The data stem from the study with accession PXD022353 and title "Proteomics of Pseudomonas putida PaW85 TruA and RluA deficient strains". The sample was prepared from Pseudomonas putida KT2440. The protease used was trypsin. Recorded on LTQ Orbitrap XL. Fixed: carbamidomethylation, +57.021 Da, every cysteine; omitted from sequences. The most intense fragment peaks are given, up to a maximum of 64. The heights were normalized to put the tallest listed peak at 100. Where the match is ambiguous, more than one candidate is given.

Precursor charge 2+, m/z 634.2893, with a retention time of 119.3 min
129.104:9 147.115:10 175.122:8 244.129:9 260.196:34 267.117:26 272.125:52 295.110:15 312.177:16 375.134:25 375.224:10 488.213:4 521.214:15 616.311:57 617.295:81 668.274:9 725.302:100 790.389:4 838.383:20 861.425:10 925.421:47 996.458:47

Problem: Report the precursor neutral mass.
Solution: That works out to 1266.564 Da: (m/z − 1.00728) × 2.

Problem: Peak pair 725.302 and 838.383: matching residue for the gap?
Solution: Between the peaks lies a gap of 113.081, matching leucine or isoleucine (L/I), for which the residue mass is 113.084.

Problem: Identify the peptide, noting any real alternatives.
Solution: DGVASIGFGECR
Confidence: 99%

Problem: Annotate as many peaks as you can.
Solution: 725.302 y6; 272.125 b3; 996.458 y9; 925.421 y8; 838.383 y7; 521.214 y4; 244.129 a3; 175.122 y1

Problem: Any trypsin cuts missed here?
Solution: It has none.